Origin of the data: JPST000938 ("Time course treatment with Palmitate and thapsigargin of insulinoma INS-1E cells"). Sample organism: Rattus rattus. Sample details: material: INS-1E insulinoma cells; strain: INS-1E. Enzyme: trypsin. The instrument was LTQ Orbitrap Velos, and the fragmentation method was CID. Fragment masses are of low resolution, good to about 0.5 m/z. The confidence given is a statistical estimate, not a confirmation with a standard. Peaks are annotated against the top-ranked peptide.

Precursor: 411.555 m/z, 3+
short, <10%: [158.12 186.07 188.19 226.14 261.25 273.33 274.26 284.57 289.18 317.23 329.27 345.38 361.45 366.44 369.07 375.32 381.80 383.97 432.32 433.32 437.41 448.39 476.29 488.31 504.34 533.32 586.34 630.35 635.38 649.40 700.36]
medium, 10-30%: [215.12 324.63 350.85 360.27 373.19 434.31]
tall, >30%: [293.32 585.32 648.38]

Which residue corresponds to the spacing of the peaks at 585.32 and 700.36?
Peak-to-peak difference 115.04; matches aspartate (D), residue mass 115.03.

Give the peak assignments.
y5(2+)	293.32
b3	648.38
y5	585.32
b1	434.31
y3	360.27
y6(2+)	350.85
b4(2+)	373.19
b3(2+)	324.63
b2	533.32
b3+i	649.40
y1-NH3	158.12
y5+i	586.34
b3-H2O	630.35
y4	488.31
y3+i	361.45
y6	700.36

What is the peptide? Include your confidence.
* (itraq8)-EVDPQGQR | almost certain

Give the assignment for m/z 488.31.
m/z 488.31 is due to y4, that is, the last 4 residues (QGQR), charge 1+.